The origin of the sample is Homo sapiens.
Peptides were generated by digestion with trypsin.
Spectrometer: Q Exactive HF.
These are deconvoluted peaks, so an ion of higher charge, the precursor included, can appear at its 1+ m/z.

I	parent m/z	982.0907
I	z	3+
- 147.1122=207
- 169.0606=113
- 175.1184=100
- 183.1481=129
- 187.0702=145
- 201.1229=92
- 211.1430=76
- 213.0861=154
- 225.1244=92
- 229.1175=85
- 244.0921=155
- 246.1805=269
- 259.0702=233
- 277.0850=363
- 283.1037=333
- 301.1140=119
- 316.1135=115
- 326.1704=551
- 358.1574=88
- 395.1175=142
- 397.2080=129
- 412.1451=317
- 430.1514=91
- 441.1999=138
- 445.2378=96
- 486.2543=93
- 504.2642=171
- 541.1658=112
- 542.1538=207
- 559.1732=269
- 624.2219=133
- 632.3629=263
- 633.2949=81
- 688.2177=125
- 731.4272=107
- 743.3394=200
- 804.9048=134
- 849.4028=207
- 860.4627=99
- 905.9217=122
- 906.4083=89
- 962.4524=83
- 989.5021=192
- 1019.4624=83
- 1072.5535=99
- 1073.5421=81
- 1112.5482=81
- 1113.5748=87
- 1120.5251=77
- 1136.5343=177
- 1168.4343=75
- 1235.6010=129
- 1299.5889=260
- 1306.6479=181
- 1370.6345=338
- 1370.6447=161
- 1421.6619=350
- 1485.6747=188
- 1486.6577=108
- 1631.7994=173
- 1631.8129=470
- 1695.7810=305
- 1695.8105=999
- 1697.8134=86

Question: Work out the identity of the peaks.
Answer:
y1 147.1122
y2 246.1805
y4 504.2642
y5 632.3629
y6 731.4272
y7 860.4627
y8 989.5021
y9 1136.5343
y11 1370.6447
y12 1485.6747
y12^2+ 743.3394
y14 1695.8105
y15^2+ 905.9217
y16^2+ 962.4524
b2 187.0702
b3 301.1140
b4 430.1514
y4-H2O 486.2543
y9-CH4SO 1072.5535
y11-CH4SO 1306.6479
y14-CH4SO 1631.8129
b2-H2O 169.0606
b3-H2O 283.1037
b4-H2O 412.1451
b5-H2O 559.1732
b6-H2O 688.2177
internal PL-CO 183.1481
internal LD-CO 201.1229
internal PL 211.1430
internal DP 213.0861
internal LD 229.1175
internal NE 244.0921
internal EM[+15.9949] 277.0850
internal EGE 316.1135
internal LDP 326.1704
internal ELD 358.1574
internal PLDA 397.2080

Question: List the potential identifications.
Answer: {"EGNEM[+15.9949]EGEELDPLDAYM[+15.9949]EEVKEEVK": "near certain, 99%"}

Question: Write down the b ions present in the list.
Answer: b2, b3 and b4.

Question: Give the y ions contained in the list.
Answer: y1, y2, y4, y5, y6, y7, y8, y9, y11, y12, y14, y15 and y16.

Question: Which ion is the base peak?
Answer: Identity of m/z 1695.8105: y14 - the last 14 residues (PLDAYMEEVKEEVK), charge 1+.